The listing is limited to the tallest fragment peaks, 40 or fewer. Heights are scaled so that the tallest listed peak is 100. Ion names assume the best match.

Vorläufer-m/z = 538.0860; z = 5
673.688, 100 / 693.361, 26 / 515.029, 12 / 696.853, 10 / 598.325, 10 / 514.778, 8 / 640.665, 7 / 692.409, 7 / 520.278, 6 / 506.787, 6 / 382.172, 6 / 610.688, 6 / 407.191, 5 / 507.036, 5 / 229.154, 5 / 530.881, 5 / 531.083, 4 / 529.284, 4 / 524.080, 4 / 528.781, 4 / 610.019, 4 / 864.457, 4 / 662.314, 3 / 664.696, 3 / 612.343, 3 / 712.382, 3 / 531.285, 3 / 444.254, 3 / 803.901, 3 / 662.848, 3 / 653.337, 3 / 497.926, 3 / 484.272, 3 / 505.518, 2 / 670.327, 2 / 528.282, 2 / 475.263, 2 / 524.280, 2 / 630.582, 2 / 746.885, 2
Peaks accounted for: y7²⁺ at 444.254, b10-H2O²⁺ at 475.263, b10²⁺ at 484.272, y13³⁺ at 497.926, b12²⁺ at 598.325, y17³⁺ at 640.665, y11²⁺ at 653.337, y12²⁺ at 696.853, y14²⁺ at 803.901
Proposed sequence: APNRVSAASLLDVSTTTDKKGKTYY
ID confidence: good
PTMs: none; Formula: C117H192N32O40; Theoretical neutral mass: 2685.3974 Da; Precursor error: -1.4 ppm; Cleavages seen: 7 of 24; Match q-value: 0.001; From protein: Oxygen-evolving enhancer protein 2, chloroplastic (PSBP, P11471); Protein positions: 161-185; Neutral mass: 2685.394 Da

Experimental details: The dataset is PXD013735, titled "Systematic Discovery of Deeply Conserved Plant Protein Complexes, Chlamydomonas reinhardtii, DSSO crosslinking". Origin (species): Chlamydomonas reinhardtii. Recorded for this sample: run type: fraction series; strain: UTEX 90; material: whole-cell native extract; treatment: DSSO crosslinking (0.5 mM, 1 hour); extract: size exclusion chromatography fraction of native extract; fraction: SEC fraction 6. Proteolysis: chymotrypsin. The peptide ions were fragmented by CID; the mass spectrometer was Orbitrap Fusion Lumos.